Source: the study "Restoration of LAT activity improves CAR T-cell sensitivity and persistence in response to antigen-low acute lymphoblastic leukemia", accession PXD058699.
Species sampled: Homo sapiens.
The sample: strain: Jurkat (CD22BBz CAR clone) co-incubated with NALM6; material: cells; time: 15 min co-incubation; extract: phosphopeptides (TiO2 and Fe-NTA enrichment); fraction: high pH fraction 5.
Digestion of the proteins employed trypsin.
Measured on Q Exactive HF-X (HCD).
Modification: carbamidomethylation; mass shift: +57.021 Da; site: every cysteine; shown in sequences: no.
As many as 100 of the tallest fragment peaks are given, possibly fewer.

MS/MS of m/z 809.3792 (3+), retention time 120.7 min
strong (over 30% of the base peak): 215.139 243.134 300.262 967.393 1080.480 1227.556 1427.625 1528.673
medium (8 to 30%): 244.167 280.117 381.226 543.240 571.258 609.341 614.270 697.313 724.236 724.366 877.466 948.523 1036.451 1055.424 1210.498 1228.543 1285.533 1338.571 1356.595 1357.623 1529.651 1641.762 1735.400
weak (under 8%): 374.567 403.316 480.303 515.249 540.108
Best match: IEIGDGAELTAEFLY[+79.9663]DEVHPK
Posterior probability: 0.99
Modifications: phosphorylation on Y15 | Chemical formula: C106H161N24O39P | Monoisotopic mass: 2425.1090 Da | Matched intensity: 70% | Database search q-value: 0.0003 | Species: Homo sapiens | Order not fixed by the main ion series: I1-E2, I3-E8, E17-V18, P20-K21
Peak identities:
244.167: y2
381.226: y3
609.341: y5
724.366: y6
967.393: y7
1080.480: y8
1227.556: y9
614.270: y9++
1356.595: y10
1427.625: y11
1528.673: y12
1641.762: y13
243.134: b2
1338.571: y10-H2O
215.139: a2